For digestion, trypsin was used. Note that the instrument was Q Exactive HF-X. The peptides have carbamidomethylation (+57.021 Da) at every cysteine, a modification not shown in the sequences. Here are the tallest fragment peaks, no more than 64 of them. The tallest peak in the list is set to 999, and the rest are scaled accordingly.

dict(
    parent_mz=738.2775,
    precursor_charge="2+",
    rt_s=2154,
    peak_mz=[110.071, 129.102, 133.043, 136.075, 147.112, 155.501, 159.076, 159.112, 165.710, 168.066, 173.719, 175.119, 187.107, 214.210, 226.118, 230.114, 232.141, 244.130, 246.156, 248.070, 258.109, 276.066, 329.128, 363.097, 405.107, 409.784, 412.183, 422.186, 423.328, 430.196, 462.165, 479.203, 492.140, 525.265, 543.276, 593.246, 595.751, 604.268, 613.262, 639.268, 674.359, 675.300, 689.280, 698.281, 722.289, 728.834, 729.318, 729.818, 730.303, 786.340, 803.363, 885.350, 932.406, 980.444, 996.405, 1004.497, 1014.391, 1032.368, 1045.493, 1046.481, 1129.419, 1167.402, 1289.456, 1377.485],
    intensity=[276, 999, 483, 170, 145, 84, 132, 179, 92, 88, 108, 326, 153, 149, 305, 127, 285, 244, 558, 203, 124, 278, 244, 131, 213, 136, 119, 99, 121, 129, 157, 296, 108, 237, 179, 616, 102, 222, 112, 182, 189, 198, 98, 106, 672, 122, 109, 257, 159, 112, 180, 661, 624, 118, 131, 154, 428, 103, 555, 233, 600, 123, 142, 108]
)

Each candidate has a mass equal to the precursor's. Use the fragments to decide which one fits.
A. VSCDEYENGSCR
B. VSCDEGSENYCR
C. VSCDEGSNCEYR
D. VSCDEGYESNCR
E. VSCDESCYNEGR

A
The b and y ions that match come to 11 for A, 7 for B, 7 for C, 7 for D and 8 for E.

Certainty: 99%
Peak assignments: 133.043 is C(cam) immonium | 136.075 is Y immonium | 159.112 is a2 | 175.119 is y1 | 187.107 is b2 | 329.128 is b3-18 | 363.097 is internal-SCD | 405.107 is internal-CDE | 422.186 is y3 | 462.165 is b4 | 479.203 is y4 | 492.140 is internal-SCDE | 593.246 is y5 | 722.289 is y6 | 885.350 is y7 | 1014.391 is y8 | 1129.419 is y9 | 1289.456 is y10